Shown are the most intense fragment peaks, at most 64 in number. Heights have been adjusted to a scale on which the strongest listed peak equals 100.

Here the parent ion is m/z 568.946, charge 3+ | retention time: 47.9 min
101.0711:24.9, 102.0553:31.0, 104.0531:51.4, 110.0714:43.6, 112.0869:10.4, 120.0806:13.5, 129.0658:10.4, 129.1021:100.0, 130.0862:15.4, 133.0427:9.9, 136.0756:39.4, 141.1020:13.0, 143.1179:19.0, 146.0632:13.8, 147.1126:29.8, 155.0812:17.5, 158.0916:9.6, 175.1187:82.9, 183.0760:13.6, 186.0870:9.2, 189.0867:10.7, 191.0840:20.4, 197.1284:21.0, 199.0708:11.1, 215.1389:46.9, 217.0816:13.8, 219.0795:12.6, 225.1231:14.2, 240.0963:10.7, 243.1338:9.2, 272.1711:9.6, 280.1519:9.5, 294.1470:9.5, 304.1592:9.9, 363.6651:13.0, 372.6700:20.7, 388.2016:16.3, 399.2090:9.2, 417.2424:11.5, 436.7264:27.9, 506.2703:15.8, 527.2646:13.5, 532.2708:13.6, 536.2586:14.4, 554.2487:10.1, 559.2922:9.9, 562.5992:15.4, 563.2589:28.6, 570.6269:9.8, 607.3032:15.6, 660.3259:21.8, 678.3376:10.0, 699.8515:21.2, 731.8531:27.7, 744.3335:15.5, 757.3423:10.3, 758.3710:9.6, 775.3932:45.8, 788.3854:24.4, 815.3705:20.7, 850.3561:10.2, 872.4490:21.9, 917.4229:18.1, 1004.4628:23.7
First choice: ELSEM[+15.9949]RAPPAATNSSK
How sure: confident, 99%
Molecular formula: C69H117N21O27S; Explained intensity: 54%; Cleavages seen: 8 of 15; Neutral mass: 1703.816 Da
Marked peaks: {"y1": 147.1126, "y5": 536.2586, "y6": 607.3032, "y6++": 304.1592, "y7": 678.3376, "y8": 775.3932, "y8++": 388.2016, "y9": 872.4490, "y9++": 436.7264, "y14++": 731.8531, "y15++": 788.3854, "b2": 243.1338, "y1-H2O": 129.1021, "y1-NH3": 130.0862, "y7-H2O": 660.3259, "y8-NH3": 758.3710, "y14-CH4SO++": 699.8515, "b2-H2O": 225.1231, "b6-H2O": 744.3335, "b6-H2O++": 372.6700, "b7-H2O": 815.3705, "a1": 102.0553, "a2": 215.1389, "precursor-NH3+++": 563.2589, "internal SE-CO": 189.0867, "internal SE-H2O": 199.0708, "internal SE": 217.0816, "M immonium": 104.0531, "R-NH3 immonium": 112.0869}

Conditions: Organism: Homo sapiens. The sample: strain: primary erythroid progenitor (CFU-E) cells; material: whole cell lysate; clinical group: healthy donor; treatment: unstimulated, growth factor deprived; method: label-free LC-MS/MS, Q Exactive. Enzyme used for proteolysis: trypsin. Fragmentation method: HCD.